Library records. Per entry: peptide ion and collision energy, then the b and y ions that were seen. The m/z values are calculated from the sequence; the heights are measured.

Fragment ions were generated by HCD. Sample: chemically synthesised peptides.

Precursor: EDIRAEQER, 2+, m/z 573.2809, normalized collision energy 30
175.12 5 y1; 432.22 2 y3; 451.25 100 y7^2; 508.76 4 y8^2; 632.30 2 y5; 714.34 1 b6; 842.40 1 b7; 971.44 3 b8

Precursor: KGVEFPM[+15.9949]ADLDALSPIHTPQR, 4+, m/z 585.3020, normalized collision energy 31
175.12 9 y1; 186.12 1 b2; 285.19 5 b3; 319.67 14 y5^2; 329.68 28 b6^2; 376.21 1 y6^2; 400.23 23 y3; 403.20 19 b7^2; 414.23 13 b4; 424.74 38 y7^2
438.72 4 b8^2; 468.26 38 y8^2; 496.23 7 b9^2; 501.28 22 y4; 524.80 14 y9^2; 552.77 1 b10^2; 560.32 34 y10^2; 561.30 100 b5; 593.30 9 y16^3; 610.29 2 b11^2
613.31 2 b17^3; 617.83 56 y11^2; 638.34 30 y5; 658.36 4 b6; 674.37 22 y12^2; 731.89 13 y13^2; 751.42 7 y6; 767.40 13 y14^2; 805.39 18 b7; 848.47 45 y7
876.43 7 b8; 935.51 28 y8; 991.46 25 b9; 1048.59 6 y9; 1219.57 2 b11; 1234.65 2 y11

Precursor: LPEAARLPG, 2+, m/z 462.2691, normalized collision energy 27
173.09 4 y2; 211.14 5 b2; 340.19 2 b3; 405.73 100 y8^2; 442.28 1 y4; 513.31 4 y5; 584.35 15 y6; 638.36 2 b6; 713.39 23 y7; 751.45 2 b7
810.45 10 y8

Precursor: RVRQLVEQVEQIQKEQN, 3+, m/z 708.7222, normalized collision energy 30
133.06 16 y1; 261.12 16 y2; 376.75 2 b6^2; 390.16 3 y3; 441.27 16 b7^2; 505.30 8 b8^2; 518.26 14 y4; 554.83 10 b9^2; 619.35 28 b10^2; 646.32 5 y5
683.38 48 b11^2; 739.93 49 b12^2; 803.95 100 b13^2; 868.00 60 b14^2; 932.52 37 b15^2; 1016.50 3 y8

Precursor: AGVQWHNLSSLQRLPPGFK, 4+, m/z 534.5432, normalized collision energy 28
129.07 9 b2; 147.11 8 y1; 228.13 20 b3; 294.18 2 y2; 356.19 2 b4; 448.26 2 y4; 497.25 2 b9^2; 528.32 2 y9^2; 531.97 20 y14^3; 545.31 9 y5
571.84 8 y10^2; 593.99 40 y15^3; 615.35 20 y11^2; 636.68 48 y16^3; 669.70 34 y17^3; 671.90 11 y12^2; 688.71 100 y18^3; 728.92 23 y13^2; 797.45 23 y14^2; 890.49 14 y15^2

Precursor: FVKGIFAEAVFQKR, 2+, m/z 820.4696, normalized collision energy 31
175.12 16 y1; 247.14 9 b2; 303.21 4 y2; 375.24 6 b3; 431.27 5 y3; 432.26 29 b4; 545.34 19 b5; 548.30 2 y9^2; 578.34 12 y4; 604.84 2 y10^2
633.35 7 y11^2; 677.41 9 y5; 692.41 6 b6; 697.40 100 y12^2; 746.94 8 y13^2; 748.45 22 y6; 763.45 3 b7; 877.49 24 y7; 892.49 2 b8; 948.53 41 y8
963.53 2 b9; 1062.60 2 b10; 1095.59 82 y9; 1208.68 14 y10; 1209.67 7 b11; 1265.70 66 y11; 1393.80 15 y12

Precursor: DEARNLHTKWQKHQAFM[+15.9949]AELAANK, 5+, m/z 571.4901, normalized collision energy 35
131.08 4 y2^2; 147.11 57 y1; 245.08 11 b2; 261.16 60 y2; 332.19 54 y3; 403.23 100 y4; 418.70 18 b7^2; 469.23 17 b8^2; 472.22 6 b4; 516.31 96 y5
533.28 24 b9^2; 586.26 10 b5; 591.64 7 b14^3; 615.32 30 b15^3; 626.32 22 b10^2; 645.36 22 y6; 664.34 48 b16^3; 673.35 11 y17^3; 690.34 16 b11^2; 699.34 33 b6
713.35 33 b17^3; 737.03 19 b18^3; 836.40 17 b7

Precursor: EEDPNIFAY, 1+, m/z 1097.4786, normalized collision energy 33
182.08 5 y1; 253.12 10 y2; 259.09 10 b2; 374.12 47 b3; 400.19 5 y3; 471.17 7 b4; 585.22 75 b5; 698.30 100 b6; 724.37 13 y6; 845.37 27 b7
916.40 11 b8

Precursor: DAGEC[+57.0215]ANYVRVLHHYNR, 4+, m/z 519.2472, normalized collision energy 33
175.12 29 y1; 187.07 80 b2; 244.09 14 b3; 289.16 6 y2; 295.15 46 y4^2; 363.68 14 y5^2; 373.14 3 b4; 420.22 3 y6^2; 452.23 34 y3; 452.91 3 y10^3
490.93 11 y11^3; 514.61 29 y12^3; 547.80 11 y8^2; 567.95 86 y13^3; 589.28 49 y4; 597.34 26 y9^2; 610.97 11 y14^3; 629.97 49 y15^3; 678.87 49 y10^2; 726.34 31 y5
735.89 100 y11^2; 771.41 100 y12^2; 839.43 6 y6; 851.42 91 y13^2; 938.50 6 y7

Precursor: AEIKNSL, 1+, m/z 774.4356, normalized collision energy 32
201.09 75 b2; 314.17 28 b3; 333.18 17 y3; 442.27 14 b4; 461.27 100 y4; 556.31 61 b5; 574.36 41 y5; 643.34 32 b6

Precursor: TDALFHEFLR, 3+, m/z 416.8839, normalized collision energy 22
175.12 2 y1; 217.08 26 b2; 288.12 5 b3; 351.19 15 y5^2; 424.72 34 y6^2; 435.27 5 y3; 481.27 20 y7^2; 516.78 100 y8^2; 564.31 11 y4; 574.30 64 y9^2
701.37 9 y5; 848.44 6 y6

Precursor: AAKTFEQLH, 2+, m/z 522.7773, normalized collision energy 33
143.08 11 b2; 156.08 100 y1; 269.16 24 y2; 271.18 13 b3; 372.22 18 b4; 388.70 2 b7^2; 397.22 10 y3; 451.74 70 y7^2; 487.26 23 y8^2; 519.29 4 b5
526.26 15 y4; 648.34 5 b6; 673.33 36 y5; 774.38 72 y6; 776.39 8 b7; 889.48 11 b8; 902.47 12 y7; 973.51 1 y8

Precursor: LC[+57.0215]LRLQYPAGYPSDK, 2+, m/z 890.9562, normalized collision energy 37
147.11 15 y1; 262.14 31 y2; 274.12 9 b2; 349.17 27 y3; 446.22 100 y4; 474.26 4 b7^2; 522.79 1 b8^2; 543.31 10 b4; 586.82 4 b10^2; 609.29 7 y5
656.39 4 b5; 666.31 7 y6; 737.35 3 y7; 784.45 17 b6; 834.40 14 y8; 947.51 29 b7; 997.46 3 y9; 1044.57 2 b8; 1115.60 10 b9; 1172.62 37 b10
1335.69 27 b11; 1634.80 3 b14

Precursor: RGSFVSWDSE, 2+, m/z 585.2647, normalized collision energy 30
148.06 48 y1; 235.09 74 y2; 350.12 13 y3; 448.23 10 b4; 536.20 4 y4; 547.30 63 b5; 623.23 4 y5; 634.33 57 b6; 820.41 37 b7; 935.44 100 b8
1022.47 27 b9